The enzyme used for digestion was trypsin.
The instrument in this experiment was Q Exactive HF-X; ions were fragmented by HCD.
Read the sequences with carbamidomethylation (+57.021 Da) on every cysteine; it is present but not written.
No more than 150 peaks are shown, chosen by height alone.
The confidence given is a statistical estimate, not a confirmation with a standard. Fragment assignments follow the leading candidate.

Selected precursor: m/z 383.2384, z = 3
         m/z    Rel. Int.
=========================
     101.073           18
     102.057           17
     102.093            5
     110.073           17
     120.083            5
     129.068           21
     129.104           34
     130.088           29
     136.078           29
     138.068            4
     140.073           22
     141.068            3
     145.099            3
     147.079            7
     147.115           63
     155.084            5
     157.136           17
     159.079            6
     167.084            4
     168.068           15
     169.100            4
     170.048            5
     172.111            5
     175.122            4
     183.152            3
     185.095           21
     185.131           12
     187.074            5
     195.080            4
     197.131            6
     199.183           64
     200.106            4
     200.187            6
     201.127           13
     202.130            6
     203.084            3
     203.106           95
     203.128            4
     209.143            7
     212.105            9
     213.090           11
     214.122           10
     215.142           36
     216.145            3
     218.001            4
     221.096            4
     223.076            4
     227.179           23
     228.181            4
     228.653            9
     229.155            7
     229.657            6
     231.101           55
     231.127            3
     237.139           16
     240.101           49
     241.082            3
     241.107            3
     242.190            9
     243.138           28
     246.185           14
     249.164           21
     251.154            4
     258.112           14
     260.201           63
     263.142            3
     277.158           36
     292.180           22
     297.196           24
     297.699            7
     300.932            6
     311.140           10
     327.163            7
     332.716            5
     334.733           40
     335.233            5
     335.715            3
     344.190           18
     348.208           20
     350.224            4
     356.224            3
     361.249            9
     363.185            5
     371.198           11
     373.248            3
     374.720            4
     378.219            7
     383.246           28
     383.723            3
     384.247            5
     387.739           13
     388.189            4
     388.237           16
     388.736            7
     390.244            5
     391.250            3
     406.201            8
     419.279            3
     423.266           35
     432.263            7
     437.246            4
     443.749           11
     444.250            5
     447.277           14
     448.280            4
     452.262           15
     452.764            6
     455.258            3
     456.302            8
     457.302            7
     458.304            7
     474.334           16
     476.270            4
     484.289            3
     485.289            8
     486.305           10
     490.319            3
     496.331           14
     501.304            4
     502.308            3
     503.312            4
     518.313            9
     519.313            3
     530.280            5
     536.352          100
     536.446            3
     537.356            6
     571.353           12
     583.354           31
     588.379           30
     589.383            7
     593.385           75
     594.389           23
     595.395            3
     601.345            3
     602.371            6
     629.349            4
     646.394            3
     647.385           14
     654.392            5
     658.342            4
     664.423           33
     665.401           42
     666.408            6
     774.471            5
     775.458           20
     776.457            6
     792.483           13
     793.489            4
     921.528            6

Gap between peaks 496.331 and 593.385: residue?
Between the peaks lies a gap of 97.054, matching proline (P), for which the residue mass is 97.053.

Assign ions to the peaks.
147.12,y1 +K
246.19,y2 +V
496.33,y4 +LH
593.39,y5 +P
297.20,y5 2+
664.42,y6 +A
332.72,y6 2+
792.48,y7 +Q
921.53,y8 +E
227.18,b2 +IL
356.22,b3 +E
501.30,b9 2+
129.10,y1-H2O
130.09,y1-NH3
775.46,y7-NH3
452.26,y8-H2O 2+
199.18,a2
348.21,internal PLH
350.22,internal LHV
371.20,internal LEQ
447.28,internal PLHV
101.07,Imm-Q
102.06,Imm-E
110.07,Imm-H
200.19,a2 iso1
228.18,b2 iso1
297.70,y5 2+ iso1
448.28,internal PLHV iso1
452.76,y8-H2O 2+ iso1
594.39,y5 iso1
595.40,y5 iso2
776.46,y7-NH3 iso1
793.49,y7 iso1

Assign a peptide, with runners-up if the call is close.
  ILEQAPLHVK, 99%

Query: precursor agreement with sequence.
The theoretical value, m/z 383.2326, yields a relative error of +15.0 ppm.

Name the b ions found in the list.
b2, b3 and b9.

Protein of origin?
ATP-dependent helicase (CNY62_12670, A0A291C135, Brochothrix thermosphacta), residues 407 to 416 (not unique: other genes encoding it, 1).